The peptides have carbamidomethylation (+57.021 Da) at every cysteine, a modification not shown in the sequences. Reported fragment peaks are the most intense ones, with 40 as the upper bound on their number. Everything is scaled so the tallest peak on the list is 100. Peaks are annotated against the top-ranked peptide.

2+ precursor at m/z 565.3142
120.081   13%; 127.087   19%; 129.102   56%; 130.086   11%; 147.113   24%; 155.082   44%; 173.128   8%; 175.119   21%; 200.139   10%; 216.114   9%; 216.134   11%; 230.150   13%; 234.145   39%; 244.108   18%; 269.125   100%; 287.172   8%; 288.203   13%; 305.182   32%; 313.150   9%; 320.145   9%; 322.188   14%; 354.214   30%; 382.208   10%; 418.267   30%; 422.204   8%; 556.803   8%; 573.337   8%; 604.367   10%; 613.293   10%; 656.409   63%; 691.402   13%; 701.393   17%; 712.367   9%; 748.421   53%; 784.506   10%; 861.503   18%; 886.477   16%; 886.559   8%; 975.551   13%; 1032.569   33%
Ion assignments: b3 (269.125), y1-H2O (129.102), y8 (748.421), b2 (155.082), y2 (234.145), y11 (1032.569), y3 (305.182), a4 (354.214), y4 (418.267), y1 (147.113), a2 (127.087), y9 (861.503), y7 (691.402), y10 (975.551), y1-NH3 (130.086), y2-H2O (216.134), b7 (613.293), b4 (382.208), y6 (604.367), b8 (712.367), b5-NH3 (422.204), y3-H2O (287.172), precursor-NH3++ (556.803)
First choice: PGNLGSSVLASK
How sure: 99%
Molecular formula: C48H84N14O17
Monoisotopic mass: 1128.6139 Da
Precursor mass error: -0.0 ppm
Protein match: Phosphatidylinositol 5-phosphate 4-kinase type-2 alpha (PIP4K2A, P48426)
Position in protein: 4-15
Organism: Homo sapiens
Stretches of unproven order: none

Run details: Sample from Homo sapiens. Sample conditions: clinical group: histologically normal; time: adult; material: frontal cortex; extract: basic reversed-phase peptide fractionation; method: basic reversed-phase fractionation, LTQ Orbitrap Elite; fraction: 08. Peptides were fragmented with HCD.